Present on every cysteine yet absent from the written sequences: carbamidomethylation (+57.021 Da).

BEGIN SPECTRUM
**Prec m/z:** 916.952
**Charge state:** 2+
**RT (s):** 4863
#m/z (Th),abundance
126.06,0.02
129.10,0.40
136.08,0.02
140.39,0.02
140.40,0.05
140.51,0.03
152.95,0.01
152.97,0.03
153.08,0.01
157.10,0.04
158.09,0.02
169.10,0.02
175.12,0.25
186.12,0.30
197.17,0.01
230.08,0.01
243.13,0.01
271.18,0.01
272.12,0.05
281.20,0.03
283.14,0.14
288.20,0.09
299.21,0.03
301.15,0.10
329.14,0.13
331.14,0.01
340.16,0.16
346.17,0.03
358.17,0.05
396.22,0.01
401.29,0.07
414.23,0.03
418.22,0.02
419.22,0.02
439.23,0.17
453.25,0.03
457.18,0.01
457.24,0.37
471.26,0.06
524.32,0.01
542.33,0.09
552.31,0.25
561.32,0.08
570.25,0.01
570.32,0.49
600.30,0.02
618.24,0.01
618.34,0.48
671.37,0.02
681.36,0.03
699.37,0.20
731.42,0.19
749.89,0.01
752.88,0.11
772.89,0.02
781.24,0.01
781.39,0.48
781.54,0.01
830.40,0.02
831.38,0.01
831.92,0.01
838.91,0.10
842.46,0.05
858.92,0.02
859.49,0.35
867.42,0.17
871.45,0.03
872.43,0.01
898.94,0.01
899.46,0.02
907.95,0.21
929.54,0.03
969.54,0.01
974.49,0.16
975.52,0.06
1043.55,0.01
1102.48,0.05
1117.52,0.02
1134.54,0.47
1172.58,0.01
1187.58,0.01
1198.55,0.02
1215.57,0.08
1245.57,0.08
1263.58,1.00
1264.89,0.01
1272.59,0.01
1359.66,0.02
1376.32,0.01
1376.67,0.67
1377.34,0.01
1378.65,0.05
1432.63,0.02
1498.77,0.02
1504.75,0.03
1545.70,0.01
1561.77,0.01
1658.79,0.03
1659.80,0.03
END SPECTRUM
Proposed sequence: VGDGKIECDQIGCLLR (very strong, 99%)
Molecular formula: C75H129N23O26S2
Calculated monoisotopic mass: 1831.8921 Da
Share of listed intensity explained: 85%
Protein: EF-hand domain-containing protein (NEMVEDRAFT_v1g177611, A7RGK2)
Observed mass: 1831.889 Da
Assignments: a2 (129.10), b2 (157.10), y1-NH3 (158.09), y1 (175.12), internal GK (186.12), internal GDG (230.08), internal IE (243.13), y2-NH3 (271.18), b3 (272.12), y2 (288.20), internal GKI (299.21), a4 (301.15), b4 (329.14), internal IGC (331.14), internal GDGK (358.17), y3 (401.29), internal DGKI (414.23), b5-H2O (439.23), b5 (457.24), a6 (542.33), b6-H2O (552.31), y4 (561.32), b6 (570.32), y5 (618.34), a7 (671.37), b7-H2O (681.36), b7 (699.37), y6 (731.42), y12++ (752.88), y13-NH3++ (772.89), y13++ (781.39), y14-NH3++ (830.40), y14++ (838.91), y7-NH3 (842.46), y7 (859.49), y15++ (867.42), parent-H2O++ (907.95), b10 (1102.48), y9-NH3 (1117.52), y9 (1134.54), a11 (1187.58), b11 (1215.57), y10-H2O (1245.57), y10 (1263.58), b12 (1272.59), y11 (1376.67), b13 (1432.63), y12 (1504.75), b14 (1545.70), y13 (1561.77), b15 (1658.79), y14-NH3 (1659.80)

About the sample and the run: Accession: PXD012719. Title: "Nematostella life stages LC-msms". Species of origin: Nematostella vectensis. Cleavage enzyme: trypsin. Peptides were fragmented with HCD and the spectra were recorded on Q Exactive.